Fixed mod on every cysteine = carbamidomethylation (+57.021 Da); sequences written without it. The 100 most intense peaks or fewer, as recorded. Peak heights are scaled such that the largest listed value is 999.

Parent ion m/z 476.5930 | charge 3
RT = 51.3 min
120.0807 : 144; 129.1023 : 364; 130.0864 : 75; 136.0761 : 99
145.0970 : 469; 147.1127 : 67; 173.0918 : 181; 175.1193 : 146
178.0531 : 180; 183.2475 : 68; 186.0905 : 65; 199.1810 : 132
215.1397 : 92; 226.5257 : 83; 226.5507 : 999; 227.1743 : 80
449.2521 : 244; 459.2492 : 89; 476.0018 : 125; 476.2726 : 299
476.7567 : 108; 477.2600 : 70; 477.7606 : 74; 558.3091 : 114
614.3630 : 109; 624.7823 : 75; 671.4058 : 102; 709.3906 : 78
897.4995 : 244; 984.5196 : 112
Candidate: TATGLSPEIVHFR 99%
PTMs: none | Monoisotopic mass: 1426.7569 Da | Cleavages seen: 7 of 12 | Measured neutral mass: 1426.757 Da | Stretches of unproven order: T1-A2, T3-L5, P7-E8, H11-F12
Labelled peaks: 120.0807 immonium F, 145.0970 a2, 173.0918 b2, 175.1193 y1, 449.2521 y7^2, 459.2492 y3, 558.3091 y4, 671.4058 y5, 897.4995 y7, 984.5196 y8

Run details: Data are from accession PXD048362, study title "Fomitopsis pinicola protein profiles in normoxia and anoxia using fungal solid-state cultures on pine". In terms of species, the sample is from Fomitopsis pinicola. Proteolytic enzyme: trypsin. The data come from Orbitrap Exploris 480.